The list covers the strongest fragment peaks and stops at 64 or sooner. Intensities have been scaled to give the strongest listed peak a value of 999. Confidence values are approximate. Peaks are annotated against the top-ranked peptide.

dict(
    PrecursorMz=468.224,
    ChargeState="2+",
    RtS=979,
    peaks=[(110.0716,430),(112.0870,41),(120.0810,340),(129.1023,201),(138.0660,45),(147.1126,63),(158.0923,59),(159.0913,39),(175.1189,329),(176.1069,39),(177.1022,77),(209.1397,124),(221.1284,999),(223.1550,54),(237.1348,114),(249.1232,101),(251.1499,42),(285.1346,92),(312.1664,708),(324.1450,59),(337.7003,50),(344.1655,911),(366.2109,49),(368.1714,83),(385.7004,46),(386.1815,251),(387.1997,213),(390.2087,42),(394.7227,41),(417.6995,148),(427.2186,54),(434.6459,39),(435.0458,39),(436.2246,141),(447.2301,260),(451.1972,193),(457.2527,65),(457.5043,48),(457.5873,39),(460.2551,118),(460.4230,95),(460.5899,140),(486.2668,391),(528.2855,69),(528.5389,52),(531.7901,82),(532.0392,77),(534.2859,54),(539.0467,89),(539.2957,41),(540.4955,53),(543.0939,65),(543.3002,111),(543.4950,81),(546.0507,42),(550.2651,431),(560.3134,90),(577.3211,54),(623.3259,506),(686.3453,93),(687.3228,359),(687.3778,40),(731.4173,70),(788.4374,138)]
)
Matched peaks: {"110.07": "imm(H)", "112.09": "imm(R-17)", "120.08": "imm(F)", "158.09": "y1-17", "175.12": "y1", "209.14": "int. HV-28", "221.13": "a2", "237.13": "int. HV", "249.12": "b2", "285.13": "int. FH", "312.17": "y5-64^2", "344.17": "y5^2", "368.17": "b3-18", "385.70": "y6-64^2", "386.18": "b3", "387.20": "y3-64", "417.70": "y6^2", "436.22": "precursor-64^2", "451.20": "y3", "486.27": "y4-64", "550.27": "y4", "623.33": "y5-64", "687.32": "y5"}
Suggested sequence: TFHVM(+15.99)ER (high, 99%)
Cleavages seen: 5 of 6 | Neutral mass: 934.433 Da | Order not shown by the fragments: M5-E6

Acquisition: Sample from Phaffia rhodozyma. The protein sample was treated with trypsin for digestion. Fragmentation was carried out by HCD, with Q Exactive HF-X as the instrument.